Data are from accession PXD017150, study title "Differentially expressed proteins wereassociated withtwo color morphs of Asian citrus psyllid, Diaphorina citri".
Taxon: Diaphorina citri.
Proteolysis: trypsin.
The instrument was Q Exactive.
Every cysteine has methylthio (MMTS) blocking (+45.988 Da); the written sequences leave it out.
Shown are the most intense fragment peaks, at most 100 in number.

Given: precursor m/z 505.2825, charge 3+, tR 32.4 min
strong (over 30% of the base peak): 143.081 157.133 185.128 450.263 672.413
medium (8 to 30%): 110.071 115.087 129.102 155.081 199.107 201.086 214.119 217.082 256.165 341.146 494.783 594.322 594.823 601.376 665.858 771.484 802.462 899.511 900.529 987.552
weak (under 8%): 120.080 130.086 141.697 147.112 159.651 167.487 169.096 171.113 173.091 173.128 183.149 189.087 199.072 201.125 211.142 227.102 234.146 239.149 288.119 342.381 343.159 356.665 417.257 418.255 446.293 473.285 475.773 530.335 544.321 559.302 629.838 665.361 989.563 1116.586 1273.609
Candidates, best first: {"ALAAAESEVAALNRK": "confident"}
Molecular formula: C64H112N20O22
Calculated monoisotopic mass: 1512.8260 Da
Bonds covered: 12 of 14
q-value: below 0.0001
Taxon: Diaphorina citri
Order not fixed by the main ion series: A1-L2, N13-R14
Ions assigned:
mz,ion
115.087,internal AA-CO
129.102,y1-H2O
130.086,y1-NH3
143.081,internal AA
147.112,y1
157.133,a2
171.113,internal VA
173.091,internal AE-CO
185.128,b2
189.087,internal ES-CO
199.072,internal ES-H2O
201.086,internal AE
214.119,internal AAA
217.082,internal ES
256.165,b3
288.119,internal AES
343.159,internal AAAE
417.257,y3
530.335,y4
594.322,y11 2+
594.823,y11 2+ isotope
601.376,y5
629.838,y12 2+
665.361,y13 2+
672.413,y6
771.484,y7
900.529,y8
987.552,y9
1116.586,y10